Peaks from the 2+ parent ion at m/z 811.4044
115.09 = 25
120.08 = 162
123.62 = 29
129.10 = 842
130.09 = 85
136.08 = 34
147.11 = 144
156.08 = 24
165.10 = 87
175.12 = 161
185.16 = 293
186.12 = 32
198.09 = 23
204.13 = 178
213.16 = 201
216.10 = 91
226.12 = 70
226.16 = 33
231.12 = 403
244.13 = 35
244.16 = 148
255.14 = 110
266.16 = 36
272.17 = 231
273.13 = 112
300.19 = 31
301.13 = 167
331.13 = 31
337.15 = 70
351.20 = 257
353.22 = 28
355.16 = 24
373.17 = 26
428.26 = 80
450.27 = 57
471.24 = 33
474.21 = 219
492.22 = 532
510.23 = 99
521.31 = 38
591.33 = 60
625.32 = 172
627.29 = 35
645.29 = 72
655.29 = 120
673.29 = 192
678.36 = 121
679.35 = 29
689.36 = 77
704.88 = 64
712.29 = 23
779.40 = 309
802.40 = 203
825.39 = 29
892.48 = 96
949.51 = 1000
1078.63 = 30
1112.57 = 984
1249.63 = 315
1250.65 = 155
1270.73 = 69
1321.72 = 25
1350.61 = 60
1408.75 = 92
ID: EDKHYGITSYGVPR [0.99]
Mods: none
Chemical formula: C72H108N20O23
Theoretical neutral mass: 1620.7896 Da
Precursor mass error: +2.9 ppm
Bond coverage: 11 of 13
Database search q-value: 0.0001
Taxon: Taeniopygia guttata
Neutral mass: 1620.794 Da
Order not shown by the fragments: E1-D2, G11-V12
Interpreted peaks: y1 (175.12), y2 (272.17), y4 (428.26), y5 (591.33), y6 (678.36), y7 (779.40), y8 (892.48), y9 (949.51), y10 (1112.57), y11 (1249.63), y11 2+ (625.32), y12 2+ (689.36), b3 (373.17), b4 (510.23), b5 (673.29), b12 (1350.61), y2-NH3 (255.14), b3-H2O (355.16), b4-H2O (492.22), b5-H2O (655.29), b6-H2O (712.29), b7-H2O (825.39), a5 (645.29), precursor-H2O 2+ (802.40), int. DK (244.13), int. KH (266.16), int. HY-CO (273.13), int. HY (301.13), int. HYGI (471.24), imm(Y) (136.08)

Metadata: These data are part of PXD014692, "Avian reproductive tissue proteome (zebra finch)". The sample was prepared from Taeniopygia guttata. Gonads dounced in RIPA buffer, 150 µg protein run on NuPAGE gel, 4 molecular-weight fractions per sample, in-gel trypsin digestion, StageTip desalting; EASY-nLC 1200 C18 215-min gradient, Q Exactive HF Top20 DDA, MaxQuant LFQ. The sample: run type: fraction series; extract: RIPA buffer protein extract, SDS-PAGE in-gel tryptic digest. The proteins were cleaved with trypsin. Dissociation method: HCD.